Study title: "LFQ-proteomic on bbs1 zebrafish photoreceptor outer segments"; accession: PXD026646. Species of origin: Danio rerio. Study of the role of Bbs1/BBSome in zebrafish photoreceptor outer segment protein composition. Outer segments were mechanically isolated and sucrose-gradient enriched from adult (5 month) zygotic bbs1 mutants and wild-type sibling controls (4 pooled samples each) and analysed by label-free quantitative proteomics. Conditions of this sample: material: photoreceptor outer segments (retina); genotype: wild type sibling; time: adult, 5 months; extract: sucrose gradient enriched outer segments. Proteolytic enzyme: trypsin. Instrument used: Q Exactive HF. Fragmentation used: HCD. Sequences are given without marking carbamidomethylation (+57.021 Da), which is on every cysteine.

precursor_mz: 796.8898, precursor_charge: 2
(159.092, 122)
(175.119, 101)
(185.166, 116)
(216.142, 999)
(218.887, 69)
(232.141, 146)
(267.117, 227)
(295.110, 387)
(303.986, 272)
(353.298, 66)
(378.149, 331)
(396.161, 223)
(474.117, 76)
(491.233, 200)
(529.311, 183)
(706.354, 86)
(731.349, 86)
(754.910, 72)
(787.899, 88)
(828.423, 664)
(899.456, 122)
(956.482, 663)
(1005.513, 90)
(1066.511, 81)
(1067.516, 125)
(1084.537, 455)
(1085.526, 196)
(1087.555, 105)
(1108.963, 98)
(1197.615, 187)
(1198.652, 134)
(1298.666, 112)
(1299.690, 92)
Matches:
1) M(+15.99)FTIQGAPSDSGPLR (prob. 0.99)
PTMs: oxidation on M1
Formula: C68H109N19O23S
Bond coverage: 8 of 14
Annotated peaks:
175.119	y1
267.117	a2
295.110	b2
378.149	b3-H2O
396.161	b3
491.233	b4-H2O
529.311	y5
828.423	y8
899.456	y9
956.482	y10
1066.511	y11-H2O
1067.516	y11-NH3
1084.537	y11
1197.615	y12
1298.666	y13